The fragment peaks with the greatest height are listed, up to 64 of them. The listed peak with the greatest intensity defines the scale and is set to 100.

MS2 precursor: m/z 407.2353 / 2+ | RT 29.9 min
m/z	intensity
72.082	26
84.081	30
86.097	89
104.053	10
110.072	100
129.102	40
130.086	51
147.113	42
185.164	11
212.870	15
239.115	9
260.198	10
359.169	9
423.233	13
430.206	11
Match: HTALMLK (99%)
Mods: none
Elemental formula: C36H64N10O9S
Monoisotopic mass: 812.4578 Da
Precursor error: -2.2 ppm
Explained intensity: 85%
Stretches of unproven order: H1-T2, A3-L4
Ions assigned: 84.081 -> immonium K-NH3, 86.097 -> immonium L/I, 104.053 -> immonium M, 110.072 -> immonium H, 129.102 -> y1-H2O, 130.086 -> y1-NH3, 147.113 -> y1, 239.115 -> b2, 260.198 -> y2, 423.233 -> b4

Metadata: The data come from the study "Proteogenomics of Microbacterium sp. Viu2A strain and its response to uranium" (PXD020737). Sample: Microbacterium sp. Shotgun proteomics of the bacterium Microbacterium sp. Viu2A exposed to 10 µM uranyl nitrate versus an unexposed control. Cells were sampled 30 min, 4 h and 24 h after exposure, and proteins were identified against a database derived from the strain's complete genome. The sample: strain: Viu2A. The digesting enzyme was trypsin. Analysis was carried out on Q Exactive HF.